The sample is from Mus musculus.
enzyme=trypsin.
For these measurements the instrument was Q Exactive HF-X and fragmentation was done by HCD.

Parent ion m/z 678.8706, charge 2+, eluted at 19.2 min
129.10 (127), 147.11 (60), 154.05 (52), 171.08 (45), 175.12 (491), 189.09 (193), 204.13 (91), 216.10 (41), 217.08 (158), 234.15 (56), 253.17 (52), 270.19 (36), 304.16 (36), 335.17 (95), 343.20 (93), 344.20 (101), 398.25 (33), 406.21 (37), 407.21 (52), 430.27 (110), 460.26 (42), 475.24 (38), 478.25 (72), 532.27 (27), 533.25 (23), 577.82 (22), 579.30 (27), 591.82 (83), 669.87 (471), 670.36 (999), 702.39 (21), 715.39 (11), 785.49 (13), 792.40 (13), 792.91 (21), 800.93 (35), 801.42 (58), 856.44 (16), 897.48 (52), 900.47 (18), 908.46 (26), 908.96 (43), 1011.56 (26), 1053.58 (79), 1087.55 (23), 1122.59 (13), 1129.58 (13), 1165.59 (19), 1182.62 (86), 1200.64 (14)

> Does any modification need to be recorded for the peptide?
The answer is no.

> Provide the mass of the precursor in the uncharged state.
That works out to 1355.727 Da: (m/z − 1.00728) × 2.

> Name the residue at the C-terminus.
Arginine (R).

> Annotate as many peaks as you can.
175.12	y1 +R
304.16	y2 +E
460.26	y3 +R
702.39	y5 +IE
1087.55	y8 +QQE
270.19	b2 +LR
897.48	b7
1053.58	b8 +R
1182.62	b9 +E
591.82	b9(2+)
407.21	y6-H2O(2+)
253.17	b2-NH3
1165.59	b9-NH3
669.87	parent-H2O(2+)
670.36	parent-NH3(2+)

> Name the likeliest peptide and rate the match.
1. LRQQEIERER (confidence 0.99)

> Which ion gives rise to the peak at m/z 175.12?
The ion observed at m/z 175.12 is y1. It represents the last residue (R), charge 1+.

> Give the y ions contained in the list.
y1, y2, y3, y5 and y8.

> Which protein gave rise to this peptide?
Protein Red (Ik, Q9Z1M8), residues 84 to 93.

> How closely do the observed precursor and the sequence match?
Computed m/z 678.8708, giving -0.2 ppm error.